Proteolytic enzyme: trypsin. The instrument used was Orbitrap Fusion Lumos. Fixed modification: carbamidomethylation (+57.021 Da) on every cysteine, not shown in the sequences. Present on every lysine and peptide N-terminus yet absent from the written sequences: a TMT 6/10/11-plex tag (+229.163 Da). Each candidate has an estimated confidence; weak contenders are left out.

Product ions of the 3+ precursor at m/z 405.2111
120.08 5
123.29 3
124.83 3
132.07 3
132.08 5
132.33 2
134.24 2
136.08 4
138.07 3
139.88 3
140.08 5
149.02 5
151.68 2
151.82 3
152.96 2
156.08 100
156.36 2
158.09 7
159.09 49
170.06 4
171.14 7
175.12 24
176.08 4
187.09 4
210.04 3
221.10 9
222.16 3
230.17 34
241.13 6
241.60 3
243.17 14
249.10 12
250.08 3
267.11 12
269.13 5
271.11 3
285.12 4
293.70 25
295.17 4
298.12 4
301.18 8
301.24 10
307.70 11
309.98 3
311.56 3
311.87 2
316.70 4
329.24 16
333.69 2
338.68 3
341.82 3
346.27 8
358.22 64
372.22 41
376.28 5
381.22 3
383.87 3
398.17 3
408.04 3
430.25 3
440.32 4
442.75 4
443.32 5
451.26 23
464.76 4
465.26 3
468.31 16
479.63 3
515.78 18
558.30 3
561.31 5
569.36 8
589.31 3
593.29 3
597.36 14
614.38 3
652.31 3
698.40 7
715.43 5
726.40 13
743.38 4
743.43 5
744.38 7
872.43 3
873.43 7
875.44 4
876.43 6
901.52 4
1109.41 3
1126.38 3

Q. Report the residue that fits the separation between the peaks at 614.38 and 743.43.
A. Here the gap is 129.05, a match for glutamate (E) with its residue mass of 129.04.

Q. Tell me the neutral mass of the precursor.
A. First m/z − 1.00728, then × 3: 1212.611 Da.

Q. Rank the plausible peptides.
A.
#1 VREEWEH 0.98

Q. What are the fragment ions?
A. y1 156.08, y2 285.12, b1 329.24, b2++ 243.17, b3 614.38, b3++ 307.70, b4 743.43, b4++ 372.22, b5++ 465.26, y1-H2O 138.07, y2-H2O 267.11, b2-NH3 468.31, b3-NH3 597.36, b4-NH3 726.40, a1 301.24, a4 715.43, imm. W 159.09, intact tag 230.17

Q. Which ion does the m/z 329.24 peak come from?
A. mz=329.24; ion=b1; description=the first residue (V), charge 1+

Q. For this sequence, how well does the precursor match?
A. That is an error of +2.0 ppm, since the calculated m/z is 405.2103.

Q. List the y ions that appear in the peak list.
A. y1 and y2.

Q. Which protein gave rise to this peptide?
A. E3 ubiquitin-protein ligase MYCBP2 (Mycbp2, Q7TPH6), residues 4055 to 4061.